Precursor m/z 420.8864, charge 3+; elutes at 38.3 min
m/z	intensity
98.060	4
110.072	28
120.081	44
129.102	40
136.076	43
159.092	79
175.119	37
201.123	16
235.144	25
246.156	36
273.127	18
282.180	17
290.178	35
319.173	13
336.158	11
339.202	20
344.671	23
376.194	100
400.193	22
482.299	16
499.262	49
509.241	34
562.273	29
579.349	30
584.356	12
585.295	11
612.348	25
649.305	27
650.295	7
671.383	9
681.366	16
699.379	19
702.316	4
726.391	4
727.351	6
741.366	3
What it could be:
- NREVLSWGSGR | 99%
Elemental formula: C53H85N19O17; Monoisotopic mass: 1259.6371 Da; Explained intensity: 52%; Bond coverage: 7 of 10; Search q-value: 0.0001; Protein: Ataxin-2 (Atxn2, O70305); Stretches of unproven order: N1-E3, S9-G10
Fragment ions: 159.092 immonium W | 175.119 y1 | 201.123 internal-LS | 273.127 y5-17^2 | 319.173 y3 | 376.194 y4 | 400.193 b3 | 499.262 b4 | 562.273 y5 | 584.356 a5 | 612.348 b5 | 649.305 y6 | 671.383 a6 | 681.366 b6-18 | 699.379 b6

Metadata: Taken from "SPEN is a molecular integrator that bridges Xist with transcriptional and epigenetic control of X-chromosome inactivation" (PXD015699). The biological source of the sample is Mus musculus. Sample details: material: nuclear extract; extract: GFP-trap immunoprecipitate. Protease used: trypsin. Mass spectrometer Q Exactive HF-X, fragmentation HCD.